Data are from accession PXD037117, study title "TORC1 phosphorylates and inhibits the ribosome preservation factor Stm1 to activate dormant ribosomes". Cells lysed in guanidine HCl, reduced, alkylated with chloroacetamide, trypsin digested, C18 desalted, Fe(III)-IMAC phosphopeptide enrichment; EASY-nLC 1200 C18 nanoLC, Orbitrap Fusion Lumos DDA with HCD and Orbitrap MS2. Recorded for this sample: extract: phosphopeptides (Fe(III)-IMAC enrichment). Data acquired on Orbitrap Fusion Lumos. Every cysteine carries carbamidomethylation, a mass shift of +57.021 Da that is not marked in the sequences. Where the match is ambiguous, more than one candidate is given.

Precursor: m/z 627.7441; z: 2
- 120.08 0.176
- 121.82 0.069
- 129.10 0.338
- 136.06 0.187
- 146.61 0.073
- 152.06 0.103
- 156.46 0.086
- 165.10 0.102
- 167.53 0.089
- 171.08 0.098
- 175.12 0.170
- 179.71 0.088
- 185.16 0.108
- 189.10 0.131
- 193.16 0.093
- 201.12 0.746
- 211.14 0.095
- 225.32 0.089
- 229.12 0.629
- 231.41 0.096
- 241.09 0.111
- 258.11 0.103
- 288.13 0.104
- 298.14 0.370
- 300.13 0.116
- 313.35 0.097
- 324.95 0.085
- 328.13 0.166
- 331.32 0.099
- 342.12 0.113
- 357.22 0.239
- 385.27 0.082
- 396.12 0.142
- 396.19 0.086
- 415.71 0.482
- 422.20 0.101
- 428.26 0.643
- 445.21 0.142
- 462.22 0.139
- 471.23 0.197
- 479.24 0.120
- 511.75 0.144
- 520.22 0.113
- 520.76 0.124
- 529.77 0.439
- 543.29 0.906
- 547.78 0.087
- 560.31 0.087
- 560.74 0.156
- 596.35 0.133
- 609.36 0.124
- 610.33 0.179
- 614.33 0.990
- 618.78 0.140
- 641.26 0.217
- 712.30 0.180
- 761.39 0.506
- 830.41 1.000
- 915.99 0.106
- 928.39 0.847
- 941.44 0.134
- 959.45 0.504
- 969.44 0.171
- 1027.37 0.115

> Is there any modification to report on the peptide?
Yes, it carries phosphorylation on S3 and phosphorylation on S9.

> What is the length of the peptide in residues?
The peptide has 10 residues.

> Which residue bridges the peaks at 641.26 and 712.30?
With a residue mass of 71.04, alanine (A) matches the gap of 71.04.

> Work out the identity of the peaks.
y1 +R at 175.12 | y2 +S[Phospho] at 342.12 | y5 +DAL at 641.26 | y6 +A at 712.30 | b2 +VE at 229.12 | b3 +S[Phospho] at 396.12 | y3-H3PO4 at 357.22 | y4-H3PO4 at 428.26 | y5-H3PO4 at 543.29 | y6-H3PO4 at 614.33 | y7-H3PO4 at 761.39 | y8-H3PO4 at 928.39 | b3-H3PO4 at 298.14 | b4-H3PO4 at 445.21 | a2 at 201.12 | int. ADA at 258.11 | imm. F at 120.08

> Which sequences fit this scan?
- VES[Phospho]FADALS[Phospho]R [high, 99%]

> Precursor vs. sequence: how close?
Theory gives m/z 627.7438; the error is then +0.5 ppm.

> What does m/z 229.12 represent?
The ion b2 gives the peak at m/z 229.12; it corresponds to the first 2 residues (VE), charge 1+.

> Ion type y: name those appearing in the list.
y1, y2, y5 and y6.

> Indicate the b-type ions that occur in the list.
b2 and b3.